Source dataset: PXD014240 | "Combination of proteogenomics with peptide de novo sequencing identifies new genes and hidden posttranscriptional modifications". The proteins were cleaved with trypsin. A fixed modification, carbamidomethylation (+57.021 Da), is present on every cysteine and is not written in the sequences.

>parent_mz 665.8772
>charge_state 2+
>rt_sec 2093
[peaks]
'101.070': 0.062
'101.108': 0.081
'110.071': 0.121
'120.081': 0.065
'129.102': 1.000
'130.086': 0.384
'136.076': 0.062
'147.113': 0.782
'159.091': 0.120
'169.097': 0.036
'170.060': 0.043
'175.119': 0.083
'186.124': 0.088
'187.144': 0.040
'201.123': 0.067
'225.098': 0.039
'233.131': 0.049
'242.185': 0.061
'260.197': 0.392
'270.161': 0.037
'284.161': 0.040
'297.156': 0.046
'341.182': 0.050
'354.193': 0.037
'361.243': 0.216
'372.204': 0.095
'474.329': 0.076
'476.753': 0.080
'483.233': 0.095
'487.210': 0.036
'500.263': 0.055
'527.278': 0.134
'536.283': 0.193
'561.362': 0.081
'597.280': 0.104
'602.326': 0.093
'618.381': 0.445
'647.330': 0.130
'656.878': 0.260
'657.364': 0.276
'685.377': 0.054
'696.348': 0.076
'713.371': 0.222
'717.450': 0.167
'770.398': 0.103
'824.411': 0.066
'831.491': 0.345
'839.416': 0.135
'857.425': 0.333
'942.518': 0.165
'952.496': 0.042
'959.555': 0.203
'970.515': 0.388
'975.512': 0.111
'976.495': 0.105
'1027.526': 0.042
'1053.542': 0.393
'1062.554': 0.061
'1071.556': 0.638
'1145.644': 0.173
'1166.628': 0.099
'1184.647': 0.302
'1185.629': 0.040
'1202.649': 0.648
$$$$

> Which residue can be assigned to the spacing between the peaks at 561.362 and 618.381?
Gap of 57.019 observed, consistent with residue mass 57.021 for glycine (G).

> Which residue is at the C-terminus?
That is lysine (K).

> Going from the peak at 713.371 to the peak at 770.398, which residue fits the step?
Measured gap 57.027 versus residue mass 57.021: a match to glycine (G).

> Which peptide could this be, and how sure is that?
KGWQNVGSLTIK
Certainty: secure, 99%
Alternative assignments: none

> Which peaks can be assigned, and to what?
101.070 is immonium Q, 101.108 is a1, 129.102 is y1-H2O, 130.086 is y1-NH3, 147.113 is y1, 159.091 is immonium W, 169.097 is b2-NH3, 186.124 is b2, 201.123 is internal-SL, 242.185 is y2-H2O, 260.197 is y2, 354.193 is b3-H2O, 361.243 is y3, 372.204 is b3, 474.329 is y4, 476.753 is b9-H2O 2+, 483.233 is b4-NH3, 500.263 is b4, 527.278 is b10-H2O 2+, 536.283 is b10 2+, 561.362 is y5, 597.280 is b5-NH3, 618.381 is y6, 656.878 is precursor-H2O 2+, 657.364 is precursor-NH3 2+, 685.377 is a6, 696.348 is b6-NH3, 713.371 is b6, 717.450 is y7, 770.398 is b7, 831.491 is y8, 839.416 is b8-H2O, 857.425 is b8, 942.518 is y9-NH3, 952.496 is b9-H2O, 959.555 is y9, 970.515 is b9, 1053.542 is b10-H2O, 1071.556 is b10, 1145.644 is y10, 1166.628 is b11-H2O, 1184.647 is b11, 1185.629 is y11-NH3, 1202.649 is y11

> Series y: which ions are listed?
y1, y2, y3, y4, y5, y6, y7, y8, y9, y10 and y11.

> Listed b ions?
b2, b3, b4, b6, b7, b8, b9, b10 and b11.

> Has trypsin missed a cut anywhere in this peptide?
Yes, 1; the enzyme did not cut after K1.

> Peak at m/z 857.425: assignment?
The m/z 857.425 peak is b8, meaning the first 8 residues (KGWQNVGS), charge 1+.